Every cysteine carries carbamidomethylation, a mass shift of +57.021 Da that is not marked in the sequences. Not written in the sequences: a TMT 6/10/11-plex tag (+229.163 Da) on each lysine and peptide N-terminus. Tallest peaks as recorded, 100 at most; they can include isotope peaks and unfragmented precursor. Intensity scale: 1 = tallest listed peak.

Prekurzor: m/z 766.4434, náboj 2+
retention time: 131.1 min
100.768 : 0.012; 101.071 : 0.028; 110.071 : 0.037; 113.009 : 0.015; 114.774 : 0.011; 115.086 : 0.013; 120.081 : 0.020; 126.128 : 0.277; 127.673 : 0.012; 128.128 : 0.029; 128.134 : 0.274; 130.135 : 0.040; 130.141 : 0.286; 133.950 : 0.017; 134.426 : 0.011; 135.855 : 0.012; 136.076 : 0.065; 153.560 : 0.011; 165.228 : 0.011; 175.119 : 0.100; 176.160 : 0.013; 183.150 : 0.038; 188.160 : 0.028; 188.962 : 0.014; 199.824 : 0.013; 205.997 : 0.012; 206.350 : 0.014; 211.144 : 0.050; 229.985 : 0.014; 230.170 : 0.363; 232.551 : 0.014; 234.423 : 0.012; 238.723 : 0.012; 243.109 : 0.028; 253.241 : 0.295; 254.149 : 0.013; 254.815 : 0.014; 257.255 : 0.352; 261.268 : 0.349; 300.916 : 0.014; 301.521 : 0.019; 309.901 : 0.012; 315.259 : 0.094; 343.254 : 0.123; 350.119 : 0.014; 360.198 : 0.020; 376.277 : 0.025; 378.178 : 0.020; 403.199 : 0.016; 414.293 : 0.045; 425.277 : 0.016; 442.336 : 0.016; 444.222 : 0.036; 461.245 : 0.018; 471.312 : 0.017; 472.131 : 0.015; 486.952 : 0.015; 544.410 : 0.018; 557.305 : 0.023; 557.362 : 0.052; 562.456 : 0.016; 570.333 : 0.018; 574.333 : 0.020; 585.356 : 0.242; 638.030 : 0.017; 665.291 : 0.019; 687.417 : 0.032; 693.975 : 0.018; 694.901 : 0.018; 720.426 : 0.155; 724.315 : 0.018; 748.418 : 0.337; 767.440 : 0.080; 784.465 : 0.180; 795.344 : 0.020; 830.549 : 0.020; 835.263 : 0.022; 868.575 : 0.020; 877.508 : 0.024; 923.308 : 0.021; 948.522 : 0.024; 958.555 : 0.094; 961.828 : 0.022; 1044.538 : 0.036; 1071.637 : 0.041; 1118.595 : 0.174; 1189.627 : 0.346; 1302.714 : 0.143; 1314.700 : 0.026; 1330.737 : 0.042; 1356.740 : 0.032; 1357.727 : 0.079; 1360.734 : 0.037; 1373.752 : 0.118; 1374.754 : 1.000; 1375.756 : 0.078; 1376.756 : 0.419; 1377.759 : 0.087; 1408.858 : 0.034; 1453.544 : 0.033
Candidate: LAGNYPLLTGQR, almost certain
Molecular formula: C66[13C]4H115N18[15N]O19 | Order not shown by the fragments: G10-Q11
Fragment annotation: 175.119 (y1) | 360.198 (y3) | 461.245 (y4) | 574.333 (y5) | 687.417 (y6) | 784.465 (y7) | 1118.595 (y10) | 1189.627 (y11) | 343.254 (b1) | 414.293 (b2) | 471.312 (b3) | 585.356 (b4) | 748.418 (b5) | 958.555 (b7) | 1071.637 (b8) | 444.222 (y4-NH3) | 557.305 (y5-NH3) | 1044.538 (y9-NH3) | 315.259 (a1) | 557.362 (a4) | 720.426 (a5) | 243.109 (internal AGN) | 425.277 (internal PLLT) | 101.071 (immonium Q) | 136.076 (immonium Y) | 230.170 (whole tag) | 126.128 (reporter) | 128.128 (reporter) | 128.134 (reporter) | 130.135 (reporter) | 130.141 (reporter)

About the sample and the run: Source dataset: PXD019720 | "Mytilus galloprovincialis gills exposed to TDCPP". The sample analysed here came from Mytilus galloprovincialis. Gill proteins extracted in urea/thiourea/CHAPS, pooled (4 gills), acetone-precipitated, reduced, alkylated, trypsin-digested, TMT6plex-labelled, high-pH reversed-phase fractionated (8 fractions); nanoLC-MS/MS on an LTQ Orbitrap Elite. Recorded for this sample: run type: fraction series; material: gills; mixed conditions: control, solvent control (acetone) and TDCPP 10 µg/L at 7 and 28 days; extract: high pH reversed-phase peptide fraction; fraction: fraction 7. Protein digestion was performed with trypsin. The spectra were recorded on LTQ Orbitrap Elite.